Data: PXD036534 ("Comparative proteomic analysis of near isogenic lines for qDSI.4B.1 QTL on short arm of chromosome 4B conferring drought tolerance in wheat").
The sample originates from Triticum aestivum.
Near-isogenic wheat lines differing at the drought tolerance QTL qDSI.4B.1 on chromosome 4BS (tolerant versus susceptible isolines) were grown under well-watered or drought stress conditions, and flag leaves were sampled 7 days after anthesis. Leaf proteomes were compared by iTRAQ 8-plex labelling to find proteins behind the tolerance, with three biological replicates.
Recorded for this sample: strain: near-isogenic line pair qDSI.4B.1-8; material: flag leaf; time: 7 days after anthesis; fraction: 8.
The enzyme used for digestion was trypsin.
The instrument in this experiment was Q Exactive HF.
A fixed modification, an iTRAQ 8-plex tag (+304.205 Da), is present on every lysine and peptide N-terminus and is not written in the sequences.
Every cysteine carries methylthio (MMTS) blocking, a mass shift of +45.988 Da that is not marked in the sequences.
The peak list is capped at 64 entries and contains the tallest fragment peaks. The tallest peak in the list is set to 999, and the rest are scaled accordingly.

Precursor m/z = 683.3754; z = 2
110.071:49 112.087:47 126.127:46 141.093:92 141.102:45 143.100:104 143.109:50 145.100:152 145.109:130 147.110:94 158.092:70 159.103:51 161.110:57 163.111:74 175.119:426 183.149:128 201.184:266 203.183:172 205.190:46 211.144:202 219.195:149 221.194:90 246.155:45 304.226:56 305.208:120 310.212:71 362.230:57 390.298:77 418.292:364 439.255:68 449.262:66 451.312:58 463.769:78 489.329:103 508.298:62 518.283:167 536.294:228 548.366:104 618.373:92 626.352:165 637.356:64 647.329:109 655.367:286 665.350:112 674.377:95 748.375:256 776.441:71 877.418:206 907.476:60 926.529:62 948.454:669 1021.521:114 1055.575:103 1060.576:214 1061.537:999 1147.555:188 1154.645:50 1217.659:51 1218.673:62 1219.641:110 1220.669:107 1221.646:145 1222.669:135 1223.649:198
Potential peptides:
1. LAETGMNVAR	secure
Formula: C50[13C]7H100N17[15N]O18S; Error: -1.9 ppm; Bonds covered: 9 of 9; Neutral mass: 1364.736 Da; Residues whose order the peaks leave open: none
Explained peaks:
y1+	175.12
y2+	246.16
y6+	647.33
y7+	748.38
y8+	877.42
y9+	948.45
b1+	418.29
b2+	489.33
b3+	618.37
b5+	776.44
b6+	907.48
b7+	1021.52
y1-NH3+	158.09
a1+	390.30
precursor-H2O++	674.38
imm(R-NH3)	112.09